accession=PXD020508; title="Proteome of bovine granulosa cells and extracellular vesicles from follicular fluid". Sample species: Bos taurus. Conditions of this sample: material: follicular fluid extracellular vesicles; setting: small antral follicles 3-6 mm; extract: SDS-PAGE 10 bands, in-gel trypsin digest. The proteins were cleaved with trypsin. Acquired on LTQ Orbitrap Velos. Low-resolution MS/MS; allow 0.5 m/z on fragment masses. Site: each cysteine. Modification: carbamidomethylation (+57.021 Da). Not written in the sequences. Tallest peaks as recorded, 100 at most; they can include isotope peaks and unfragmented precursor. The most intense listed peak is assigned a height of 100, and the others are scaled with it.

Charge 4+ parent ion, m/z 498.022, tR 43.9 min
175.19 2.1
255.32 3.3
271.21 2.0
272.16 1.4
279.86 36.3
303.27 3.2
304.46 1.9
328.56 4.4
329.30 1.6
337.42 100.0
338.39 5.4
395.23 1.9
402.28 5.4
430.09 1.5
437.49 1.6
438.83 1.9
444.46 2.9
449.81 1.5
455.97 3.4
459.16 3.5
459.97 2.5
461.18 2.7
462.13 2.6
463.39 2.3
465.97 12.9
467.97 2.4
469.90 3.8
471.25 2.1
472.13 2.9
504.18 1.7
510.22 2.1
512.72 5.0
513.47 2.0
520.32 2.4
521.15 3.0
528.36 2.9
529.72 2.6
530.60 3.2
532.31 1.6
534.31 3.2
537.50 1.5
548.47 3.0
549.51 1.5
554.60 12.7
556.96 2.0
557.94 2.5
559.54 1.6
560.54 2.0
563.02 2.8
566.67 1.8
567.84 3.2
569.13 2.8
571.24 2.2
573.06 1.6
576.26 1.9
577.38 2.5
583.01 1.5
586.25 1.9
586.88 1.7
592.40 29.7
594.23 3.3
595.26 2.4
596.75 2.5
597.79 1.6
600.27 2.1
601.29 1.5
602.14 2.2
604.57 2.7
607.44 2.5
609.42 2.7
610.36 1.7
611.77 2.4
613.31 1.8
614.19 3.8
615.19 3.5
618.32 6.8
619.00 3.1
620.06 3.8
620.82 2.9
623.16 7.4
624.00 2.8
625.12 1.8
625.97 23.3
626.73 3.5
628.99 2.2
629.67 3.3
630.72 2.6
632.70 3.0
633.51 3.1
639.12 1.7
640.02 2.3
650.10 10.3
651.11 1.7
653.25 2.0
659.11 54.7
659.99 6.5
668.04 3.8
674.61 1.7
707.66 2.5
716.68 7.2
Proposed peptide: ENQRPPLLPRDDRVGAR (high, 95%)
Mods: none | Share of listed intensity explained: 48% | Backbone bonds with an ion: 5 of 16 | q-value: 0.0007 | From protein: EMI domain containing 1 (EMID1, A0AAA9SKR0) | Protein's organism: Bos taurus
Marked peaks: 175.19 (y1 +R), 303.27 (y3 +GA), 402.28 (y4 +V), 279.86 (y5++ +R), 337.42 (y6++ +D), 659.11 (b11++), 465.97 (b8-H2O++), 592.40 (b10-H2O++), 650.10 (b11-H2O++)